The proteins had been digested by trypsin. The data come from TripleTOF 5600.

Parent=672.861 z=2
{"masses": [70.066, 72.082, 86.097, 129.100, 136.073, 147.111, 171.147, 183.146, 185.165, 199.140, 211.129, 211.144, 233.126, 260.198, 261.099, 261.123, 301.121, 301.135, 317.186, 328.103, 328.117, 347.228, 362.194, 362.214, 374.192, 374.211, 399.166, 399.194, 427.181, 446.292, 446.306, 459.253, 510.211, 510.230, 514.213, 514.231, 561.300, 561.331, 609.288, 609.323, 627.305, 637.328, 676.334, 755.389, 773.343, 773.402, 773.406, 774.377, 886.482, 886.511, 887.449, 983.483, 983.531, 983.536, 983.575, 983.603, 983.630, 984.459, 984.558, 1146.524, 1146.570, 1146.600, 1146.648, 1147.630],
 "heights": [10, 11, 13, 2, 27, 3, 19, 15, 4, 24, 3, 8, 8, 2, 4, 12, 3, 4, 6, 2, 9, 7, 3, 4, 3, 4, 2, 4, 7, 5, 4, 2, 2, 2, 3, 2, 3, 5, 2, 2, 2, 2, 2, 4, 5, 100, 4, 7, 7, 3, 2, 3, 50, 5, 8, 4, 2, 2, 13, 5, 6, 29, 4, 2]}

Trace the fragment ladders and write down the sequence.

The uncharged mass of the precursor at m/z 672.861 (2+) is 1343.707 Da.

The y ladder begins at 19.018 (water plus a proton) and is read from the C-terminus:
y1 147.111: +128.093 = K
y2 260.198: +113.087 = L/I
y3 347.228: +87.030 = S
y4 446.292: +99.064 = V
y5 561.331: +115.039 = D
y7 773.406: +212.075 = a gap (could be D + P, in either order)
y8 886.482: +113.076 = L/I
y9 983.536: +97.054 = P
y10 1146.600: +163.064 = Y
From: last y ion; to: whole peptide (MH+); difference: 198.11 = a gap (could be P + T, in either order)

Reading the b ions from the N-terminus, with a proton (1.007) as the start:
b2 199.140: +198.133 = tentatively V + V
b3 362.214: +163.074 = Y
b4 459.253: +97.039 = P

From these steps alone: {198.133}YPL{212.075}DVSLK. Mass does not tell L from I, so L stands for either.

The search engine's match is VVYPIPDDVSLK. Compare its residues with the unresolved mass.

- VV: calculated 198.137, observed 198.133
- PD: calculated 212.080, observed 212.075
Total: 1343.734 Da calculated, 1343.707 Da from the precursor.

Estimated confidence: confident
What each peak is:
* 70.066 = imm(P)
* 72.082 = imm(V)
* 86.097 = imm(L/I)
* 129.100 = y1-H2O
* 136.073 = imm(Y)
* 147.111 = y1
* 171.147 = a2
* 199.140 = b2
* 260.198 = y2
* 328.117 = PDD internal
* 347.228 = y3
* 362.214 = b3
* 374.211 = YPI internal
* 427.181 = PDDV internal
* 446.292 = y4
* 459.253 = b4
* 514.213 = PDDVS internal
* 561.331 = y5
* 627.305 = PDDVSL internal
* 676.334 = y6
* 755.389 = y7-H2O
* 773.406 = y7
* 886.482 = y8
* 983.536 = y9
* 1146.600 = y10